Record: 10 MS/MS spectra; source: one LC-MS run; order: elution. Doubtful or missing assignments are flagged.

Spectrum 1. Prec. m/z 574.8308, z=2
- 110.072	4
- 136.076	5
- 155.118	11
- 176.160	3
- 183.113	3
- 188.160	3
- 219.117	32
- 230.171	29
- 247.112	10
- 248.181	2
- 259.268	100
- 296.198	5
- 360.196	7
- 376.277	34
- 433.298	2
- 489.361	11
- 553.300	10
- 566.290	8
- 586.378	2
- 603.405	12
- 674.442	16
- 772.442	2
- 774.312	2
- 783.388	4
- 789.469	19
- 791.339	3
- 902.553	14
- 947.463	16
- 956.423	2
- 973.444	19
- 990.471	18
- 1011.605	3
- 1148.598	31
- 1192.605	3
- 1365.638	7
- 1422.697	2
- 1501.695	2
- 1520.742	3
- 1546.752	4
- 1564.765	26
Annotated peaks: y1 +K[TMT6plex] = 376.277, y2 +I = 489.361, y3 +N = 603.405, y4 +A = 674.442, y5 +D = 789.469, y6 +L = 902.553, b2 +M[Oxidation]V = 247.112, b3 +L = 360.196, y3-NH3 = 586.378, y5-NH3 = 772.442, b2-CH4SO = 183.113, b3-CH4SO = 296.198, a2 = 219.117, tag ion = 230.171
Candidate: M[Oxidation]VLDANIK[TMT6plex], 0.99
Modified residues: oxidation on M1 and a TMT 6/10/11-plex tag on K8
Precursor neutral mass: 1147.647 Da

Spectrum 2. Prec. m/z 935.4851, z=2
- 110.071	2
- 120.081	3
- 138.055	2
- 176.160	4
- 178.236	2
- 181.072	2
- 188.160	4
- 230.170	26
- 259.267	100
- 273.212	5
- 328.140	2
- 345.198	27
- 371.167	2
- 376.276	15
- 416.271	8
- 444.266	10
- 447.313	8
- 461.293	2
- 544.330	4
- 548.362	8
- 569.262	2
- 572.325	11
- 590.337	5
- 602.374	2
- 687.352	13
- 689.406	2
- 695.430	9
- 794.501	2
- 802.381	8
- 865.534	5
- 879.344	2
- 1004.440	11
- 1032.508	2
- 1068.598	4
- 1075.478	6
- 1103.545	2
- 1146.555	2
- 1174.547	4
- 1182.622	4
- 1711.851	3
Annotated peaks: y1 +K[TMT6plex] = 376.276, y2 +A = 447.313, y3 +T = 548.362, y4 +F = 695.430, y5 +V = 794.501, y6 +A = 865.534, y9 +DSD = 1182.622, b1 +[TMT6plex]-D = 345.198, b2 +V = 444.266, b3 +Q = 572.325, b4 +N[Deamidated] = 687.352, b5 +D = 802.381, b7 +SD = 1004.440, b8 +A = 1075.478, b9 +V = 1174.547, a2 = 416.271, a3 = 544.330, a9 = 1146.555, imm. F = 120.081, tag ion = 230.170
Candidate: [TMT6plex]-DVQN[Deamidated]DSDAVFTAK[TMT6plex] picked at isotope +1, 0.90
Modified residues: a TMT 6/10/11-plex tag on the N-terminus, deamidation on N4 and a TMT 6/10/11-plex tag on K13
Precursor neutral mass: 1868.956 Da (M+1 peak)

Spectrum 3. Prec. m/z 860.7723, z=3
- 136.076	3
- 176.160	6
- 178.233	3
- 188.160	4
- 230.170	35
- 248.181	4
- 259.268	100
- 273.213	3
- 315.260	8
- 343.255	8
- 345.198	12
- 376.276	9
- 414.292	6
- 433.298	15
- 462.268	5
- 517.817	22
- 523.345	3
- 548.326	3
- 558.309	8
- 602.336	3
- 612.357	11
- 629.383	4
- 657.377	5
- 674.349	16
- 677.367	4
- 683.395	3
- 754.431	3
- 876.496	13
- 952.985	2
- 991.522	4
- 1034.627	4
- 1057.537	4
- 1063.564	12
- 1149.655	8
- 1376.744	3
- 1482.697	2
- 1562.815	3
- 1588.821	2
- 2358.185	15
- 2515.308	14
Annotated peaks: y1 +K[TMT6plex] = 376.276, y2 +G = 433.298, y3 +D = 548.326, y4 +E = 677.367, y5 +K[TMT6plex] = 1034.627, y5++ = 517.817, y6 +N[Deamidated] = 1149.655, y9 +EFY = 1588.821, y13++ = 952.985, b1 +[TMT6plex]-L = 343.255, b2 +A = 414.292, b4-CH4SO = 612.357, b5-CH4SO = 683.395, b6-CH4SO = 754.431, b9-CH4SO = 1057.537, b12-CH4SO = 1482.697, a1 = 315.260, internal N[Deamidated]K[TMT6plex]E = 602.336, imm. Y = 136.076, tag ion = 230.170
Candidate: [TMT6plex]-LAM[Oxidation]DAASSEFYN[Deamidated]K[TMT6plex]EDGK[TMT6plex], 0.99
Modified residues: a TMT 6/10/11-plex tag on the N-terminus, oxidation on M3, deamidation on N12, a TMT 6/10/11-plex tag on K13 and a TMT 6/10/11-plex tag on K17
Precursor neutral mass: 2579.295 Da

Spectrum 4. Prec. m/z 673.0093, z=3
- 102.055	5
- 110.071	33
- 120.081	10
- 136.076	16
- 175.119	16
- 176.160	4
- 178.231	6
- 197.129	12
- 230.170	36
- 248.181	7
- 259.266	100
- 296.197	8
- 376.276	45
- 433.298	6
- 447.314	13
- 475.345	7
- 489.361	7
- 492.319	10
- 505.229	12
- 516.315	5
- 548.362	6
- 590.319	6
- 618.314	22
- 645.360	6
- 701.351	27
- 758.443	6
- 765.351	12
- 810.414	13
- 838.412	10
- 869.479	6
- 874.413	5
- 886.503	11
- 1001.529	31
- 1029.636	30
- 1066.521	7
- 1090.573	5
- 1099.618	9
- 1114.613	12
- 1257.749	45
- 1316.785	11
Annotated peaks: y1 +R = 175.119, y4 +ELV = 516.315, y5 +E = 645.360, y6 +L = 758.443, y7 +Q = 886.503, y8 +D = 1001.529, y9 +I = 1114.613, b2 +[TMT6plex]-DC[Carbamidomethyl] = 505.229, b3 +L = 618.314, b4 +M[Oxidation] = 765.351, y7-NH3 = 869.479, b4-CH4SO = 701.351, b5-CH4SO = 838.412, b7-CH4SO = 1066.521, a3 = 590.319, imm. E = 102.055, imm. H = 110.071, tag ion = 230.170
Candidate: [TMT6plex]-DC[Carbamidomethyl]LM[Oxidation]HIDQLEELVR picked at isotope +1, 0.99
Modified residues: a TMT 6/10/11-plex tag on the N-terminus, carbamidomethylation on C2 and oxidation on M4
Precursor neutral mass: 2016.006 Da (M+1 peak)

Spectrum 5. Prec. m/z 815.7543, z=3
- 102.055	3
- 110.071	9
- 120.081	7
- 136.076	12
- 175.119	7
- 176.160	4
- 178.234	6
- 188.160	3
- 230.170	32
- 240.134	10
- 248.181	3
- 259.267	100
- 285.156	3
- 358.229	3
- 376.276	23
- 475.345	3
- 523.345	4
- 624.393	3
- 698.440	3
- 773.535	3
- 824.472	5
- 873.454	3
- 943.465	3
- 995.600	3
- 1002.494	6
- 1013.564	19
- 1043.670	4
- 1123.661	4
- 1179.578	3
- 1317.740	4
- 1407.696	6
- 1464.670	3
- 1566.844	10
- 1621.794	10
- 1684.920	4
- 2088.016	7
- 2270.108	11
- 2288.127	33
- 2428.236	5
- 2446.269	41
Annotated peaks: y1 +K[TMT6plex] = 376.276, y2 +F = 523.345, y3 +T = 624.393, y5 +AE = 824.472, y17 = 2088.016, b1 +[TMT6plex]-Q = 358.229, b7 = 943.465, b11 = 1407.696, b13 +VD = 1621.794, imm. E = 102.055, imm. F = 120.081, tag ion = 230.170
Candidate: [TMT6plex]-QEGNEGVLTVEVDAETFK[TMT6plex] with a sodium ion in place of a proton (+21.982 Da); the site is not settled, 0.40
Precursor neutral mass: 2444.241 Da

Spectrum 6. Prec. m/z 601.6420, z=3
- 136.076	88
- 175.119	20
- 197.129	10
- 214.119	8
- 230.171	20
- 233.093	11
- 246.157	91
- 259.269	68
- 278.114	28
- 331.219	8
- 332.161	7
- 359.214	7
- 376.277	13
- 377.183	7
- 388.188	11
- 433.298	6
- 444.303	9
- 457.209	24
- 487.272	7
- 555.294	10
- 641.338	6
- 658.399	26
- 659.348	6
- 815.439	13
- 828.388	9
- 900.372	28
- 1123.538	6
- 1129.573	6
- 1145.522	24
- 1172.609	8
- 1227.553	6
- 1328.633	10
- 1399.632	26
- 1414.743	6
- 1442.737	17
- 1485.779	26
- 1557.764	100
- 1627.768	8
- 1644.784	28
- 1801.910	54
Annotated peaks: y1 +R = 175.119, y2 +A = 246.157, y10 = 1123.538, b1 +[TMT6plex]-T = 331.219, b2 +L = 444.303, b8 = 1129.573, b11 +AIE = 1442.737, b12 +D = 1557.764, a11 = 1414.743, imm. Y = 136.076, tag ion = 230.171
Candidate: [TMT6plex]-TLVDSAYQAIEDAR with a sodium ion in place of a proton (+21.982 Da) (unlocalised), 0.90
Precursor neutral mass: 1801.904 Da

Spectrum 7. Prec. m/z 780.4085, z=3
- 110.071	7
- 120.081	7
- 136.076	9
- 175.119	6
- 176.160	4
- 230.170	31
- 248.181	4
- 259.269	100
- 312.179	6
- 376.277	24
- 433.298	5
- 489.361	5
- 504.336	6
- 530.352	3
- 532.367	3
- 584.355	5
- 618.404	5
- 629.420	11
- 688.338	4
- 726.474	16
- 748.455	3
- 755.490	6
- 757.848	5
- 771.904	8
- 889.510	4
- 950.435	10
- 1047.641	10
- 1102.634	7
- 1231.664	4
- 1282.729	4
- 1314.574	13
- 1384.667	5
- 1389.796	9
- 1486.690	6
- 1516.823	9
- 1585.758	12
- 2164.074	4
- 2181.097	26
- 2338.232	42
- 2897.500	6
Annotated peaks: y1 +K[TMT6plex] = 376.277, y3 +GV = 532.367, y4 +P = 629.420, y5 +P = 726.474, y11 = 1389.796, b4 = 688.338, b6 +FD = 950.435, b9 +LND[Cation:Na] = 1314.574, imm. F = 120.081, tag ion = 230.170
Candidate: [TMT6plex]-AEEEFDLNDLSVPPGVK[TMT6plex] and a sodium ion in place of a proton (+21.982 Da), position not fixed by the fragments, 0.40
Precursor neutral mass: 2338.204 Da

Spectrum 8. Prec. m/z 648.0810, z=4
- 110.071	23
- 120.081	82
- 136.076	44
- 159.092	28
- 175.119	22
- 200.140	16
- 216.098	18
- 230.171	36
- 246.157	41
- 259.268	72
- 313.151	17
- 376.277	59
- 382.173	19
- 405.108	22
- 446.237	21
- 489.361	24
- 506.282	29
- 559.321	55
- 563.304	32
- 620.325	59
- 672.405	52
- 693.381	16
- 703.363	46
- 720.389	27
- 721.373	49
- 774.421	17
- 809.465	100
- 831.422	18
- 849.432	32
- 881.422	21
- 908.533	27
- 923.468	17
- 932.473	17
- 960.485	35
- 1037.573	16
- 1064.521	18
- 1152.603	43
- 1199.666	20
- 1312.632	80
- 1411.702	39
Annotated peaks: y1 +R = 175.119, y2 +A = 246.157, y4 +AE = 446.237, y5 +L = 559.321, y6 +I = 672.405, y7 +H = 809.465, y8 +V = 908.533, y9 +E = 1037.573, y10 +D = 1152.603, y11 +C[Carbamidomethyl] = 1312.632, y12 +V = 1411.702, b2 +[TMT6plex]-FE = 506.282, b3 +G = 563.304, b4 +G = 620.325, b5 +T = 721.373, b6 +Q = 849.432, b8 +TN = 1064.521, b5-H2O = 703.363, b6-H2O = 831.422, b7-H2O = 932.473, a5 = 693.381, internal TN = 216.098, internal C[Carbamidomethyl]DE = 405.108, imm. H = 110.071, imm. F = 120.081, tag ion = 230.171
Candidate: [TMT6plex]-FEGGTQTNIVC[Carbamidomethyl]DEVHILAEAR picked at isotope +1, 0.99
Modified residues: a TMT 6/10/11-plex tag on the N-terminus and carbamidomethylation on C11
Precursor neutral mass: 2588.295 Da (M+1 peak)

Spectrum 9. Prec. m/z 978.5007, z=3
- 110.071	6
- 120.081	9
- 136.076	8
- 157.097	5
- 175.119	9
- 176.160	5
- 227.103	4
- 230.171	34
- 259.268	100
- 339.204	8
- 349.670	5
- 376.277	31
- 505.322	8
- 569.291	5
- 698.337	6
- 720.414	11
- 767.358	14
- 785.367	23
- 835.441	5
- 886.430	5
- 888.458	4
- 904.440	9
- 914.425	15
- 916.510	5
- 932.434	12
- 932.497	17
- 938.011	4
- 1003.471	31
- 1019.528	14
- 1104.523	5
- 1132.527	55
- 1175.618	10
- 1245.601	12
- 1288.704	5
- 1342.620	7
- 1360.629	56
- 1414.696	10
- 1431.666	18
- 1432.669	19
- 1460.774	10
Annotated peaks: y1 +K[TMT6plex] = 376.277, y2 +E = 505.322, y4 +SQ = 720.414, y5 +D = 835.441, y6 +P = 932.497, y7 +S = 1019.528, y9 +GV = 1175.618, y10 +I = 1288.704, b3 +[TMT6plex]-DSH = 569.291, b4 +E = 698.337, b4++ = 349.670, b5 +S = 785.367, b6 +F = 932.434, b7 +A = 1003.471, b8 +E = 1132.527, b9 +L = 1245.601, b10 +D = 1360.629, b11 +A = 1431.666, b5-H2O = 767.358, b6-H2O = 914.425, b10-H2O = 1342.620, a6 = 904.440, a8 = 1104.523, internal GV = 157.097, imm. H = 110.071, imm. F = 120.081, tag ion = 230.171, b11 isotope = 1432.669
Candidate: [TMT6plex]-DSHESFAELDAVIIGVSPDSQEK[TMT6plex] picked at isotope +2, 0.99
Modified residues: a TMT 6/10/11-plex tag on the N-terminus and a TMT 6/10/11-plex tag on K23
Precursor neutral mass: 2932.480 Da (M+2 peak)

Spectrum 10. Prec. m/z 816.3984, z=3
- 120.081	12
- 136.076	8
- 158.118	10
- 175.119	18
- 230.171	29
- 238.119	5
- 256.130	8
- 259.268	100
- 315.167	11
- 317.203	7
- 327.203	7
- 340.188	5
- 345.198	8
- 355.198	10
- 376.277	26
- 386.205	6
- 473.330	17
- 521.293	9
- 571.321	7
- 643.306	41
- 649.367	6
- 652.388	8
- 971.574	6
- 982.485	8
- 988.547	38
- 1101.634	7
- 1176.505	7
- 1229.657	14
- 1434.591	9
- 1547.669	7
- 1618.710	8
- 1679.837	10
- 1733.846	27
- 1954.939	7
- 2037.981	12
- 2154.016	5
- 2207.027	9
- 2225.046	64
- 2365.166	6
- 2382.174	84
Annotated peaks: y1 +K[TMT6plex] = 376.277, y3 +FE = 652.388, y8 = 1229.657, y12 = 1679.837, b1 +[TMT6plex]-D = 345.198, b10-CH4SO = 1434.591, b11-CH4SO = 1547.669, b12-CH4SO = 1618.710, a1 = 317.203, imm. F = 120.081, tag ion = 230.171
Candidate: [TMT6plex]-DM[Oxidation]FESFTDEEIAIFEK[TMT6plex] + a sodium ion in place of a proton (+21.982 Da) (site open), 0.25
Precursor neutral mass: 2446.173 Da

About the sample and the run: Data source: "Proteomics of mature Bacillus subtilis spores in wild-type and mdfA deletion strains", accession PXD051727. Organism of origin: Bacillus subtilis PY79. Recorded for this sample: strain: PY79; material: mature spores; extract: high pH reversed-phase peptide fraction; fraction: 2. The peptides come from proteins digested with trypsin. Analysis was carried out on Orbitrap Fusion.